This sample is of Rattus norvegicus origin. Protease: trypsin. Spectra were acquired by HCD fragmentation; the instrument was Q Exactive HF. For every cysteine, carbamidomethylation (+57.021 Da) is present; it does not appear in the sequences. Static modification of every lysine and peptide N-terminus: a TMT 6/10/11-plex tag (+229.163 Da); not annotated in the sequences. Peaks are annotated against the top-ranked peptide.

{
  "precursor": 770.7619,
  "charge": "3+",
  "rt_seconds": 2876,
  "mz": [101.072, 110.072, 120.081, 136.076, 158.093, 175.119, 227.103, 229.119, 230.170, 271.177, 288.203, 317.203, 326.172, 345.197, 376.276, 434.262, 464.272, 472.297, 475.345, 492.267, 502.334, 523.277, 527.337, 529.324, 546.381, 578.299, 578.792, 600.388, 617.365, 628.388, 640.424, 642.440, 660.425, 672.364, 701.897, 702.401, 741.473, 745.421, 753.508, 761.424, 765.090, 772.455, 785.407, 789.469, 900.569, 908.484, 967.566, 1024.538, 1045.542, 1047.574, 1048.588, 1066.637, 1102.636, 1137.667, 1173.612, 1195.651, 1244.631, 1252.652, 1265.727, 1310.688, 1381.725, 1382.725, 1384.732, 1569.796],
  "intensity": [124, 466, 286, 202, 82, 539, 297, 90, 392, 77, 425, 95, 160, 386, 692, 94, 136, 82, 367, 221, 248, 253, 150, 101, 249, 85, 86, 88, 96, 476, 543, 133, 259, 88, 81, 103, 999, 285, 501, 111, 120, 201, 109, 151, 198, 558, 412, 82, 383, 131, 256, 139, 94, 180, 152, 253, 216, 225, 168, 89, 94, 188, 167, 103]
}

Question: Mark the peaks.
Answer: 175.119 [y_1 +R]; 288.203 [y_2 +I]; 502.334 [y_4 +TL]; 617.365 [y_5 +D]; 745.421 [y_6 +Q]; 908.484 [y_7 +Y]; 1045.542 [y_8 +H]; 523.277 [y_8^2]; 1173.612 [y_9 +Q]; 1244.631 [y_10 +A]; 672.364 [y_11^2 +V]; 1569.796 [y_13 +PE]; 785.407 [y_13^2]; 472.297 [b_2 +LE]; 529.324 [b_3 +G]; 628.388 [b_4 +V]; 741.473 [b_5 +L]; 967.566 [b_7 +PE]; 1066.637 [b_8 +V]; 1137.667 [b_9 +A]; 1265.727 [b_10 +Q]; 701.897 [b_11^2 +H]; 158.093 [y_1-NH3]; 271.177 [y_2-NH3]; 578.299 [y_9-H2O^2]; 578.792 [y_9-NH3^2]; 600.388 [a_4]; 765.090 [precursor-NH3^3]; 227.103 [PE internal]; 229.119 [EV internal]; 326.172 [PEV internal]; 101.072 [Q immonium]; 110.072 [H immonium]; 136.076 [Y immonium]; 230.170 [whole tag]; 702.401 [b_11^2 13C]

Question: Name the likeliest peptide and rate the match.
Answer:
  LEGVLPEVAQHYQDTLIR (confident)

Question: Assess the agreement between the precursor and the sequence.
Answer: The m/z should be 770.7600 in theory, so the error is +2.4 ppm.